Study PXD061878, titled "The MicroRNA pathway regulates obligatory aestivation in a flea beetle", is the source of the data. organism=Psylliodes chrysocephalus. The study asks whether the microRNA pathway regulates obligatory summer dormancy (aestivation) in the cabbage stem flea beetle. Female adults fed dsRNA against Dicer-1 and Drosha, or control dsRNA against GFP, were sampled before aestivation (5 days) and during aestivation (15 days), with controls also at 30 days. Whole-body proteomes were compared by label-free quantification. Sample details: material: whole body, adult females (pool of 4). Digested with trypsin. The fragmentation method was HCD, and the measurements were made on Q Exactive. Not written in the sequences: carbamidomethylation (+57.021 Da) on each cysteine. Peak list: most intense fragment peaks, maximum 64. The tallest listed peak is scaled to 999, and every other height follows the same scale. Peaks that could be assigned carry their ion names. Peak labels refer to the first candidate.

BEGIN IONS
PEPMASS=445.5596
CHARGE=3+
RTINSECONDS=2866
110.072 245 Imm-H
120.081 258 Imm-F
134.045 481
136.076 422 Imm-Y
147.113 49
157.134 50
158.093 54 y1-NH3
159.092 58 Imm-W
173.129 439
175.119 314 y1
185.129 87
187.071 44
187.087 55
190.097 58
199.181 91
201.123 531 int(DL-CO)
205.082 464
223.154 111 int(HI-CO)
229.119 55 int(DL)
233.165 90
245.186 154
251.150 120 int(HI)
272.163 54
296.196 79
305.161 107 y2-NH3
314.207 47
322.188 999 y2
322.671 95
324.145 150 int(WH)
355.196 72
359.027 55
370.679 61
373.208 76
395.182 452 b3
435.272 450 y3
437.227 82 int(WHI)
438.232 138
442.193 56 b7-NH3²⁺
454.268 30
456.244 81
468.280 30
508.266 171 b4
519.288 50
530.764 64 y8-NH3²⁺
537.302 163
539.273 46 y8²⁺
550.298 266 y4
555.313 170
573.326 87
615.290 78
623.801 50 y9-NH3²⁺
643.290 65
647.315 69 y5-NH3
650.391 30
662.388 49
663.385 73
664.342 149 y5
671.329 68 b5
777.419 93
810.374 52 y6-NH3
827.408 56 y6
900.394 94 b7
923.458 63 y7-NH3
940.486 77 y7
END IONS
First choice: AWHIYNDLFR, probability 99%
Molecular formula: C64H87N17O15; Monoisotopic mass: 1333.6568 Da; Backbone bonds with an ion: 8 of 9; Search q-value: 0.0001; Protein's organism: Psylliodes chrysocephalus; Precursor neutral mass: 1333.657 Da